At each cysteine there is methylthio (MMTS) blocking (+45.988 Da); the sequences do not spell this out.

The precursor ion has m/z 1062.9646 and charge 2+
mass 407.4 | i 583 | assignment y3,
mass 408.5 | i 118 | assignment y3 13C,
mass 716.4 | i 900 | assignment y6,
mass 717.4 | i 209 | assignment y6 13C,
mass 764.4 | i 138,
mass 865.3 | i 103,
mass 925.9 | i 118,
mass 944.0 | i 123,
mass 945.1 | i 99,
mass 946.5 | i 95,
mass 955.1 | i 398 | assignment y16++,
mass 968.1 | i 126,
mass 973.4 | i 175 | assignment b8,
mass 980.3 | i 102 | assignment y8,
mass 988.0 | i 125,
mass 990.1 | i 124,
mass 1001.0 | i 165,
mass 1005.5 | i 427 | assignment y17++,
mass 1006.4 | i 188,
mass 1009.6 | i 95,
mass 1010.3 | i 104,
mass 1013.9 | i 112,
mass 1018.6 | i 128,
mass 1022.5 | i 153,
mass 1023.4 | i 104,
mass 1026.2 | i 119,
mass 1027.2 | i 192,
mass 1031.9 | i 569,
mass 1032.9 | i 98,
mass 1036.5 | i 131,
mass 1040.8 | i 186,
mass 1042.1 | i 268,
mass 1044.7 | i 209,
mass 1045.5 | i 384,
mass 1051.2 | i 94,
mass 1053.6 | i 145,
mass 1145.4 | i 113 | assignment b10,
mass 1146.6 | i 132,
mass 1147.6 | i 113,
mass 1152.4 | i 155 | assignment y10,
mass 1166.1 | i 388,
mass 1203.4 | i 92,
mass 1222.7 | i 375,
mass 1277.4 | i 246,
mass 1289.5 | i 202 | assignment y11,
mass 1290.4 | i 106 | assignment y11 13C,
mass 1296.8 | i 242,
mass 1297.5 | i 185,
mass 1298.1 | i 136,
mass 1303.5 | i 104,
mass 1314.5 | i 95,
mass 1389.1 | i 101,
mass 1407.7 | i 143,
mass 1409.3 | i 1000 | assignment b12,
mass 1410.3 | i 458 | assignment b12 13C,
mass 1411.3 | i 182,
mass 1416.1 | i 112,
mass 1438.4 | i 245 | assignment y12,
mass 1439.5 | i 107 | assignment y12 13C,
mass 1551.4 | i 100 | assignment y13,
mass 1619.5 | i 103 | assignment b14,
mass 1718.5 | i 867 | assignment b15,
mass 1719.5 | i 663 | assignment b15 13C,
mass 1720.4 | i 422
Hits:
* DTPFLLCHGDCDPIVPYK (confidence 99%)
Modifications: only the fixed ones; Molecular formula: C94H141N21O27S4; Theoretical neutral mass: 2123.9189 Da; Taxon: Bemisia tabaci; Neutral mass: 2123.915 Da; Order not fixed by the main ion series: P3-L5, G9-D10, C11-D12, P13-I14, P16-K18

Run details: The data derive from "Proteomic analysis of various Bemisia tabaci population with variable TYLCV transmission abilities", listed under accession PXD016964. Source species: Bemisia tabaci. The sample: material: whole adult insects; medium: cotton seedlings. The protease used was trypsin. The experiment used LTQ Orbitrap Velos as its mass spectrometer. Fragment m/z values are accurate only to about 0.5.